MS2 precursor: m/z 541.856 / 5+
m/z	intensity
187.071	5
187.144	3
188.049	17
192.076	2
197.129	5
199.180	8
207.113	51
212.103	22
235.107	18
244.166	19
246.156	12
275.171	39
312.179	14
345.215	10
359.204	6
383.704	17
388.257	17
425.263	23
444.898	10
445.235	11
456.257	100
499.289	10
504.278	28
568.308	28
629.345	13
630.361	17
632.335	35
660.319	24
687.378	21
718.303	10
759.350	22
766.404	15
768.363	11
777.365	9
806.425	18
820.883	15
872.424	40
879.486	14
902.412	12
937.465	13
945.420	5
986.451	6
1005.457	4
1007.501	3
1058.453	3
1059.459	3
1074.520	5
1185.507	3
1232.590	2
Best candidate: YADSSGRNTLSSFSSAHMGGHVPSPR - 0.90
Calculated mass: 2704.2412 Da; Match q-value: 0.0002; From protein: Isoform 2 of Myotubularin-related protein 5 (Sbf1, Q6ZPE2-2); Position in protein: 1255-1280; Species: Mus musculus; Observed mass: 2704.244 Da; Order taken from the database: Y1-A2, D3-L10, S12-F13, S15-A16, G19-V22, S24-R26
Ion assignments: 207.11 a_2; 235.11 b_2; 359.20 y_3; 456.26 y_4; 660.32 y_13(2+); 768.36 y_15-18(2+); 777.37 y_15(2+); 806.43 y_8; 820.88 y_16(2+); 937.47 y_9; 1074.52 y_10; 1232.59 y_12

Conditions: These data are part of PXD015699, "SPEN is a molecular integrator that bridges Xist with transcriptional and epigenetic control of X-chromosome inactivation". The sample originates from Mus musculus. The sample: material: nuclear extract; extract: GFP-trap immunoprecipitate. Proteolytic enzyme: trypsin. Fragmentation by HCD; spectra measured on Q Exactive HF-X.